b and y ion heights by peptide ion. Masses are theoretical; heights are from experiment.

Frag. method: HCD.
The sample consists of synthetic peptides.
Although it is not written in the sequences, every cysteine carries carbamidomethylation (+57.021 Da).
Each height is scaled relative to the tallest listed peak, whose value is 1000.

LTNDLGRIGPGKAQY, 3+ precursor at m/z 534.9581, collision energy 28
182.081 | 25 (y1)
215.139 | 239 (b2)
310.140 | 29 (y2)
329.182 | 8 (b3)
332.177 | 35 (y6^2)
360.687 | 8 (y7^2)
381.177 | 25 (y3)
385.711 | 16 (b7^2)
417.229 | 3 (y8^2)
442.253 | 9 (b8^2)
444.209 | 38 (b4)
470.764 | 14 (b9^2)
495.280 | 11 (y9^2)
509.272 | 6 (y4)
523.791 | 213 (y10^2)
547.801 | 6 (b11^2)
557.293 | 11 (b5)
566.293 | 9 (y5)
580.333 | 209 (y11^2)
637.846 | 206 (y12^2)
647.367 | 5 (b13^2)
663.346 | 63 (y6)
694.868 | 1000 (y13^2)
711.397 | 11 (b14^2)
720.367 | 41 (y7)
745.392 | 541 (y14^2)
770.416 | 15 (b7)
833.452 | 7 (y8)
883.500 | 4 (b8)
940.521 | 6 (b9)
1046.574 | 12 (y10)
1159.658 | 4 (y11)

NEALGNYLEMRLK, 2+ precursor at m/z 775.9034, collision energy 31
147.113 | 78 (y1)
244.093 | 795 (b2)
260.197 | 63 (y2)
315.130 | 974 (b3)
416.298 | 70 (y3)
428.214 | 124 (b4)
485.235 | 49 (b5)
547.338 | 234 (y4)
562.300 | 111 (y9^2)
618.842 | 162 (y10^2)
654.361 | 393 (y11^2)
676.381 | 186 (y5)
718.882 | 106 (y12^2)
762.342 | 57 (b7)
789.465 | 230 (y6)
952.528 | 183 (y7)
1066.571 | 233 (y8)
1123.593 | 1000 (y9)
1135.509 | 30 (b10)
1236.677 | 365 (y10)
1291.610 | 57 (b11)
1307.714 | 288 (y11)
1404.694 | 28 (b12)

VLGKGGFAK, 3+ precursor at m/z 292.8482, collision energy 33
147.113 | 448 (y1)
183.113 | 13 (y3^2)
213.160 | 16 (b2)
218.150 | 432 (y2)
240.134 | 10 (y5^2)
304.182 | 66 (y6^2)
332.692 | 104 (y7^2)
365.218 | 140 (y3)
389.235 | 27 (y8^2)
422.240 | 138 (y4)
479.261 | 1000 (y5)
607.356 | 89 (y6)
664.378 | 324 (y7)

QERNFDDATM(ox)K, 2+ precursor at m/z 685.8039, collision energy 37
147.113 | 269 (y1)
294.148 | 263 (y2)
395.196 | 85 (y3)
395.678 | 14 (b6^2)
414.210 | 64 (b3)
453.191 | 175 (b7^2)
466.233 | 62 (y4)
488.710 | 68 (b8^2)
528.253 | 32 (b4)
539.233 | 21 (b9^2)
581.260 | 38 (y5)
675.321 | 56 (b5)
790.348 | 444 (b6)
905.375 | 1000 (b7)
976.412 | 328 (b8)
1077.460 | 215 (b9)
1224.495 | 40 (b10)

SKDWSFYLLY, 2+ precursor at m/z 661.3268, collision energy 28
182.081 | 1000 (y1)
216.134 | 84 (b2)
295.165 | 706 (y2)
331.161 | 33 (b3)
376.174 | 6 (b6^2)
408.249 | 45 (y3)
457.706 | 120 (b7^2)
514.248 | 176 (b8^2)
517.241 | 91 (b4)
570.790 | 54 (b9^2)
571.313 | 46 (y4)
604.273 | 43 (b5)
718.381 | 9 (y5)
751.341 | 94 (b6)
805.413 | 4 (y6)
914.404 | 297 (b7)
991.492 | 7 (y7)
1027.488 | 768 (b8)
1140.572 | 334 (b9)

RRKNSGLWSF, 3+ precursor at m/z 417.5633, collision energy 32
166.086 | 1000 (y1)
253.118 | 273 (y2)
278.177 | 13 (b4^2)
313.210 | 15 (b2)
350.204 | 107 (b6^2)
406.746 | 361 (b7^2)
499.786 | 561 (b8^2)
543.302 | 331 (b9^2)
699.401 | 33 (b6)
812.485 | 93 (b7)

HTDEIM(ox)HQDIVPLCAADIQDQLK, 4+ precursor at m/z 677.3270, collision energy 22
147.113 | 51 (y1)
239.114 | 4 (b2)
260.197 | 30 (y2)
316.174 | 12 (y5^2)
372.716 | 44 (y6^2)
388.255 | 18 (y3)
430.230 | 26 (y7^2)
445.871 | 26 (b11^3)
465.748 | 77 (y8^2)
478.222 | 138 (b12^3)
501.267 | 61 (y9^2)
503.282 | 102 (y4)
504.714 | 6 (b8^2)
515.917 | 47 (b13^3)
562.227 | 13 (b9^2)
569.261 | 105 (b14^3)
581.282 | 114 (y10^2)
592.940 | 99 (b15^3)
616.619 | 53 (b16^3)
618.769 | 118 (b10^2)
631.341 | 252 (y5)
654.961 | 14 (b17^3)
668.304 | 1000 (b11^2)
686.350 | 70 (y12^2)
692.656 | 13 (b18^3)
716.830 | 53 (b12^2)
744.425 | 143 (y6)
773.372 | 354 (b13^2)
853.387 | 103 (b14^2)
854.065 | 12 (b22^3)
859.452 | 325 (y7)
888.906 | 68 (b15^2)
924.424 | 26 (b16^2)
930.489 | 208 (y8)
981.938 | 118 (b17^2)
1001.526 | 136 (y9)
1038.480 | 11 (b18^2)
1161.557 | 44 (y10)
1335.600 | 29 (b11)

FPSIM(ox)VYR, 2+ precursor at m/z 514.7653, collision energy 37
175.119 | 410 (y1)
245.128 | 275 (b2)
292.647 | 19 (y4^2)
332.160 | 112 (b3)
338.182 | 219 (y2)
349.189 | 73 (y5^2)
392.705 | 12 (y6^2)
437.251 | 377 (y3)
441.231 | 891 (y7^2)
584.286 | 482 (y4)
592.280 | 12 (b5)
697.370 | 367 (y5)
784.402 | 1000 (y6)
881.455 | 158 (y7)

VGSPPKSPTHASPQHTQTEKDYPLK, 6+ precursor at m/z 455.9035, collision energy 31
147.113 | 1000 (y1)
157.097 | 520 (b2)
179.128 | 87 (y3^2)
244.129 | 87 (b3)
260.197 | 224 (y2)
341.182 | 80 (b4)
357.250 | 897 (y3)
453.902 | 141 (y11^3)
497.266 | 85 (y8^2)
520.313 | 465 (y4)
528.939 | 426 (y13^3)
557.949 | 104 (y14^3)
561.295 | 121 (y9^2)
611.819 | 351 (y10^2)
627.315 | 262 (y16^3)
635.340 | 400 (y5)
656.657 | 208 (b19^3)
680.349 | 349 (y11^2)
722.359 | 338 (y19^3)
763.435 | 212 (y6)
765.057 | 176 (y20^3)
792.904 | 235 (y13^2)
836.420 | 162 (y14^2)
871.939 | 242 (y15^2)
993.525 | 145 (y8)
1121.584 | 95 (y9)